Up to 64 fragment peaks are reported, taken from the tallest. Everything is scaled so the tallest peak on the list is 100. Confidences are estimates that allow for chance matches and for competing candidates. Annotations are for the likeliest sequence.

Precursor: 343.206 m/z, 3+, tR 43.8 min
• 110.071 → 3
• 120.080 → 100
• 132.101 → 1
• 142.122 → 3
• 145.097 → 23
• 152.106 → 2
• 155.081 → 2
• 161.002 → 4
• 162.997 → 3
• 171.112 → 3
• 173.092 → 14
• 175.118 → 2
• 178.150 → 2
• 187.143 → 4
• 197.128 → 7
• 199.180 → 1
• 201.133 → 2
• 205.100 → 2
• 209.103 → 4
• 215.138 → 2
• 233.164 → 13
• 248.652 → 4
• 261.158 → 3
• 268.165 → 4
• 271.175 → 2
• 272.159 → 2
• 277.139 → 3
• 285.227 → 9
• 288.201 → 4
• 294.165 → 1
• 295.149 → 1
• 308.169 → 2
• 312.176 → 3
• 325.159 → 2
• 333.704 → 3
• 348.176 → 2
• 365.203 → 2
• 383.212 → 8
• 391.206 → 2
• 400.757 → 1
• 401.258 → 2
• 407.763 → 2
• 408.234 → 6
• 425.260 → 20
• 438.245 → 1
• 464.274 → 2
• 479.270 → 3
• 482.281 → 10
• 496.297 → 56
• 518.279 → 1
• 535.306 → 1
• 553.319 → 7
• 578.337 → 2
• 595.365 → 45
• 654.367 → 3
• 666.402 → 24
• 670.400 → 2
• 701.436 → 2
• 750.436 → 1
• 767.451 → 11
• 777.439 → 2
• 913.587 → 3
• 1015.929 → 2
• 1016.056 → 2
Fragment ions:
* 132.10 = y_1
* 288.20 = y_2
* 425.26 = y_3
* 496.30 = y_4
* 248.65 = y_4²⁺
* 595.37 = y_5
* 666.40 = y_6
* 333.70 = y_6²⁺
* 767.45 = y_7
* 261.16 = b_2
* 271.18 = y_2-NH3
* 408.23 = y_3-NH3
* 479.27 = y_4-NH3
* 578.34 = y_5-NH3
* 233.16 = a_2
* 145.10 = TA-CO internal
* 155.08 = TA-H2O internal
* 171.11 = AV internal
* 173.09 = TA internal
* 187.14 = LT-CO internal
* 197.13 = LT-H2O internal
* 209.10 = AH internal
* 215.14 = LT internal
* 272.16 = TAV internal
* 294.17 = HR internal
* 308.17 = VAH internal
* 365.20 = AHR internal
* 464.27 = VAHR internal
* 110.07 = imm H
* 120.08 = imm F
Interpretation: FLTAVAHRL
Chance of being right: 99%
Mods: none
Chemical formula: C48H78N14O11
Calculated mass: 1026.5974 Da
Explained intensity: 79%
Backbone bonds with an ion: 7 of 8
Neutral mass: 1026.596 Da

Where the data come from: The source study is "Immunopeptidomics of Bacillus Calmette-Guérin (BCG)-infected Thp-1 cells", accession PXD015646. Experimental condition: organism: Homo sapiens infected with Mycobacterium bovis BCG; strain: THP-1; material: macrophage-like cells (PMA-differentiated); treatment: infection with BCG-GFP; extract: HLA class I-bound peptides (W6/32 immunoprecipitation); fraction: pooled odd HPLC fractions. Take into account that no protease digestion was applied to these peptides. Instrument of acquisition: Orbitrap Fusion Lumos.